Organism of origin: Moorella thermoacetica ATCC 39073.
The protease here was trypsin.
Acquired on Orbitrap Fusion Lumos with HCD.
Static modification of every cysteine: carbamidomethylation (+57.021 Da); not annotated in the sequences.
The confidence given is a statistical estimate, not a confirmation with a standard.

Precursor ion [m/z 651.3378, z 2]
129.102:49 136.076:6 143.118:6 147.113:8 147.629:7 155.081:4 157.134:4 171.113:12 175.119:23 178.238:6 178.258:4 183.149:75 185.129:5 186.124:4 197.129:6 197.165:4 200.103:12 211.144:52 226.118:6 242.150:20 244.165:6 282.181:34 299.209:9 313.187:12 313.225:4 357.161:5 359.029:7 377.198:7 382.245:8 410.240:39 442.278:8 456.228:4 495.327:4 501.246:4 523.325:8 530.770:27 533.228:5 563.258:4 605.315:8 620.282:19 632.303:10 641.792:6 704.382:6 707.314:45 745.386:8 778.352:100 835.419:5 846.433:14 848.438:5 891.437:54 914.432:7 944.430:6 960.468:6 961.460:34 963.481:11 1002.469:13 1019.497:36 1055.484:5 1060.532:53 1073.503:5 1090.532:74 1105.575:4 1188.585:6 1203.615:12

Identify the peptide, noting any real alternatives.
IGAVN(deam)TIVNEDR, firm

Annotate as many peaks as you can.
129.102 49 none
136.076 6 none
143.118 6 a(2)
147.113 8 none
147.629 7 none
155.081 4 none
157.134 4 none
171.113 12 b(2)
175.119 23 y(1)
178.238 6 none
178.258 4 none
183.149 75 none
185.129 5 none
186.124 4 none
197.129 6 none
197.165 4 none
200.103 12 none
211.144 52 none
226.118 6 none
242.150 20 b(3)
244.165 6 none
282.181 34 none
299.209 9 none
313.187 12 none
313.225 4 none
357.161 5 none
359.029 7 none
377.198 7 none
382.245 8 none
410.240 39 none
442.278 8 none
456.228 4 none
495.327 4 none
501.246 4 none
523.325 8 none
530.770 27 y(9)++
533.228 5 y(4)
563.258 4 none
605.315 8 none
620.282 19 none
632.303 10 y(5)
641.792 6 none
704.382 6 none
707.314 45 none
745.386 8 y(6)
778.352 100 none
835.419 5 none
846.433 14 y(7)
848.438 5 none
891.437 54 none
914.432 7 none
944.430 6 y(8)-NH3
960.468 6 none
961.460 34 y(8)
963.481 11 none
1002.469 13 none
1019.497 36 none
1055.484 5 none
1060.532 53 y(9)
1073.503 5 none
1090.532 74 none
1105.575 4 none
1188.585 6 y(11)
1203.615 12 none
Another precursor seems to contribute: PLAQIASGGEMAR/2 at m/z 650.84, with 211.144 is b(2), 282.181 is b(3), 377.198 is y(3), 410.240 is b(4), 523.325 is b(5), 563.258 is y(5), 620.282 is y(6), 707.314 is y(7), 778.352 is y(8), 891.437 is y(9), 1019.497 is y(10), 1090.532 is y(11), 1203.615 is y(12)